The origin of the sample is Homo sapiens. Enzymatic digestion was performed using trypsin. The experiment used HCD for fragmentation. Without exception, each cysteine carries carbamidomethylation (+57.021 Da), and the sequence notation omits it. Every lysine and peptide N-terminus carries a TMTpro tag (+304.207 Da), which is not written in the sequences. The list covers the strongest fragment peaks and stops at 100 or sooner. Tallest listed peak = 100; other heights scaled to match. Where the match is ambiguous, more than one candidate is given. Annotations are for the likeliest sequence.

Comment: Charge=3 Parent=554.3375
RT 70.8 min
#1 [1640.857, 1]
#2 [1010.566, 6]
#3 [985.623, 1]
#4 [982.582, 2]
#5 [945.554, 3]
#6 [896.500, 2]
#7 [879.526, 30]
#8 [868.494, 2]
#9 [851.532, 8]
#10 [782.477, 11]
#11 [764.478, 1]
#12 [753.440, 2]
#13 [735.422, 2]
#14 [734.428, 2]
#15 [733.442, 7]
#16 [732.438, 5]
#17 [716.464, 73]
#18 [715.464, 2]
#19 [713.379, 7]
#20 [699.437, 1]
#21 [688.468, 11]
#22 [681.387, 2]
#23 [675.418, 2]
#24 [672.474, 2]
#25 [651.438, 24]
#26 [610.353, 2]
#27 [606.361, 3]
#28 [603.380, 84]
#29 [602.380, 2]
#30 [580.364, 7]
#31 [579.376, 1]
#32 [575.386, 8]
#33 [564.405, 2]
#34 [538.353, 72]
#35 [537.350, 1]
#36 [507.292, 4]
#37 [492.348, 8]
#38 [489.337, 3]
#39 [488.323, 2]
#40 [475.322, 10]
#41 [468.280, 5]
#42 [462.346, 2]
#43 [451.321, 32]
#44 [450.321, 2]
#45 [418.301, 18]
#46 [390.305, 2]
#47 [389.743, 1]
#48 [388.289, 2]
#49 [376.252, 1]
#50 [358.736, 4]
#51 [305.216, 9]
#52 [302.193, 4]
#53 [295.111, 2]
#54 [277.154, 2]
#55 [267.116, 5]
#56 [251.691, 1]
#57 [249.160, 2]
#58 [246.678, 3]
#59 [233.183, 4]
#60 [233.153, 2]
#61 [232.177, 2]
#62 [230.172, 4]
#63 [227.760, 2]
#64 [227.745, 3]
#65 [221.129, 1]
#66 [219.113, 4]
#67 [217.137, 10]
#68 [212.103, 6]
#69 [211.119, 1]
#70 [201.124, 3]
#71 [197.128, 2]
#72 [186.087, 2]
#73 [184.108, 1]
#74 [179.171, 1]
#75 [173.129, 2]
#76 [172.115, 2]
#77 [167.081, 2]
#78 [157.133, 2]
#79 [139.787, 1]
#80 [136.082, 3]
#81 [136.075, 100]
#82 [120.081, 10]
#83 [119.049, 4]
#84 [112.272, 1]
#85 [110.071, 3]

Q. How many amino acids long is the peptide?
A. It has 9 residues.

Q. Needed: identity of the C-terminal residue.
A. Lysine, symbol K.

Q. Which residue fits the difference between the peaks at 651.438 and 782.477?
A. Peak-to-peak difference 131.039; matches methionine (M), residue mass 131.040.

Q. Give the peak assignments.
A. 451.321 [y1 +K], 538.353 [y2 +S], 651.438 [y3 +I], 782.477 [y4 +M], 418.301 [b1 +I], 475.322 [b2 +G], 603.380 [b3 +Q], 716.464 [b4 +L], 879.526 [b5 +Y], 1010.566 [b6 +M], 699.437 [b4-NH3], 390.305 [a1], 575.386 [a3], 688.468 [a4], 851.532 [a5], 173.129 [internal-IS-CO], 186.087 [internal-GQ], 201.124 [internal-IS], 249.160 [internal-LY-CO], 267.116 [internal-YM-CO], 277.154 [internal-LY], 295.111 [internal-YM], 136.075 [Y immonium], 305.216 [intact tag]

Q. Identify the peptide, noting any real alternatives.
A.
- IGQLYMISK	99%

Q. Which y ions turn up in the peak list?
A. y1, y2, y3 and y4.

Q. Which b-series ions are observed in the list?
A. b1, b2, b3, b4, b5 and b6.

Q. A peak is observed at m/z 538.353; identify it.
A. The signal at m/z 538.353 is annotated y2: the last 2 residues (SK), charge 1+.

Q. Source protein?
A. Cytoplasmic phosphatidylinositol transfer protein 1 (PITPNC1, Q9UKF7), residues 19 to 27.